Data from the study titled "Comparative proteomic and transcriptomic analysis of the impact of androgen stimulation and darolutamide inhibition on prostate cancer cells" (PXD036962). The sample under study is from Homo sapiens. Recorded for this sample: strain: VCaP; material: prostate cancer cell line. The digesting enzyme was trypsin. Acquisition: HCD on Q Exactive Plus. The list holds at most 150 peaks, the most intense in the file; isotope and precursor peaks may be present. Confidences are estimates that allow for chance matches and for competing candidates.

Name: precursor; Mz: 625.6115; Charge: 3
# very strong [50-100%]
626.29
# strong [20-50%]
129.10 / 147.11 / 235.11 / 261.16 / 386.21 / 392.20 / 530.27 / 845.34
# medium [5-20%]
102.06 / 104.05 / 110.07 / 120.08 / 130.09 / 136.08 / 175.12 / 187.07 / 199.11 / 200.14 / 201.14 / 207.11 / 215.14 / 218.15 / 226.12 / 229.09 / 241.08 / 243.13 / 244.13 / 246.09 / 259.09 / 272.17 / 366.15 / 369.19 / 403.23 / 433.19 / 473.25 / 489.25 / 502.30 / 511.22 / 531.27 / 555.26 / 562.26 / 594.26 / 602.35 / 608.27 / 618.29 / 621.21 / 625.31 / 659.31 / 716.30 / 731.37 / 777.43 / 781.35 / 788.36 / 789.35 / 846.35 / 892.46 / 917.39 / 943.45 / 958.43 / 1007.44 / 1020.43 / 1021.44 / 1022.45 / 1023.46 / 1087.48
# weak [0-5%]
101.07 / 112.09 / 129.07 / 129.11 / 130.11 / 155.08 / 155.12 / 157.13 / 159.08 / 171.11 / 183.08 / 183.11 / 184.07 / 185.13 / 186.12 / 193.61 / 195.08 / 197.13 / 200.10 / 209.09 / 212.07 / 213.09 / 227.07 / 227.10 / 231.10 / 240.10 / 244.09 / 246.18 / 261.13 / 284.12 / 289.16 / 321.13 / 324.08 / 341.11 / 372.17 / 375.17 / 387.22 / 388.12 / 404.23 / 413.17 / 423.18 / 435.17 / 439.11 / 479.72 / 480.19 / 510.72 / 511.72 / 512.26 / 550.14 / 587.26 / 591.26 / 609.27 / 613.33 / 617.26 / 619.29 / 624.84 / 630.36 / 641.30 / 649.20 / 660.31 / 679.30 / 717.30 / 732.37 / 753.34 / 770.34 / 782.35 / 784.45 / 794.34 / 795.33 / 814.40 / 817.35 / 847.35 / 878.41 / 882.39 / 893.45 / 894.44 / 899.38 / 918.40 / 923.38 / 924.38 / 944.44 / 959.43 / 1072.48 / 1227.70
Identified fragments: y1 +R 175.12, y3 +GG 289.16, y4 +P 386.21, y4^2+ 193.61, y5 +S 473.25, y6 +G 530.27, y7 +E 659.31, y8 +E 788.36, y9 +E 917.39, b3 +RM[Oxidation]E 433.19, b5 +PG 587.26, b6 +E 716.30, b7 +E 845.34, b7^2+ 423.18, b8 +L 958.43, b8^2+ 479.72, b9 +E 1087.48, y4-NH3 369.19, y6-H2O 512.26, y7-H2O 641.30, y8-H2O 770.34, b7-CH4SO 781.35, a1 129.11, a7 817.35, internal EPG 284.12, internal EEL 372.17, internal EPGE 413.17, imm(E) 102.06, imm(M) 104.05, imm(R-NH3) 112.09, y4 iso1 387.22, y6 iso1 531.27, y7 iso1 660.31, b6 iso1 717.30, b7-CH4SO iso1 782.35, y8 iso1 789.35, b7 iso1 846.35, b7 iso2 847.35, y9 iso1 918.40, b8 iso1 959.43
Putative peptide: RM[Oxidation]EPGEELEEEGSPGGR (99%)
Modifications: oxidation on M2; Calculated mass: 1873.8112 Da; Precursor mass error: +0.8 ppm; Explained intensity: 28%; Cleavages seen: 12 of 16; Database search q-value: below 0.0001; Source protein: UPF0696 protein C11orf68 (C11orf68, Q9H3H3); Residues: 41-57; Protein's organism: Homo sapiens